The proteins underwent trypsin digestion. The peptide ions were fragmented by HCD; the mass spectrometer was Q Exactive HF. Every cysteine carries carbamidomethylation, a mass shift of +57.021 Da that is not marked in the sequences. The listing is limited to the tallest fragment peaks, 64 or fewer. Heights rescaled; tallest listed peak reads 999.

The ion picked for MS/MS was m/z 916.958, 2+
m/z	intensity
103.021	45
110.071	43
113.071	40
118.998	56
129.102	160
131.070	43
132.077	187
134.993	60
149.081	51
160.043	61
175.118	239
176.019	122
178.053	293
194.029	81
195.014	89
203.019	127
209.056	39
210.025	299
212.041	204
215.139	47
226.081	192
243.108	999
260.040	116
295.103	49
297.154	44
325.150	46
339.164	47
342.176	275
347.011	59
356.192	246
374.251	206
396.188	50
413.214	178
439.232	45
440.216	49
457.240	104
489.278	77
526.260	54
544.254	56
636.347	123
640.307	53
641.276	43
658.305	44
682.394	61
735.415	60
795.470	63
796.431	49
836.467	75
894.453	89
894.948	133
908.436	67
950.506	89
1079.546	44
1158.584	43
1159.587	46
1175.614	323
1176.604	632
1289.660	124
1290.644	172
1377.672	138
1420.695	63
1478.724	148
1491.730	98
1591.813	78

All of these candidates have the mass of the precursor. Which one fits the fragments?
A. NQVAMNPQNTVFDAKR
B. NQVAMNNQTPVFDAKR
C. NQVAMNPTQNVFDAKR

A, namely NQVAMNPQNTVFDAKR. The matched b and y ions number 16 for A, 14 for B and 14 for C.

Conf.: 99%
Assigned peaks: 175.118: y1; 374.251: y3; 489.278: y4; 636.347: y5; 735.415: y6; 836.467: y7; 950.506: y8; 1175.614: y10; 1289.660: y11; 1420.695: y12; 1491.730: y13; 243.108: b2; 342.176: b3; 413.214: b4; 544.254: b5; 658.305: b6; 1158.584: y10-NH3; 226.081: b2-NH3; 325.150: b3-NH3; 396.188: b4-NH3; 641.276: b6-NH3; 908.436: precursor-NH3 2+; 1159.587: y10-NH3 M+1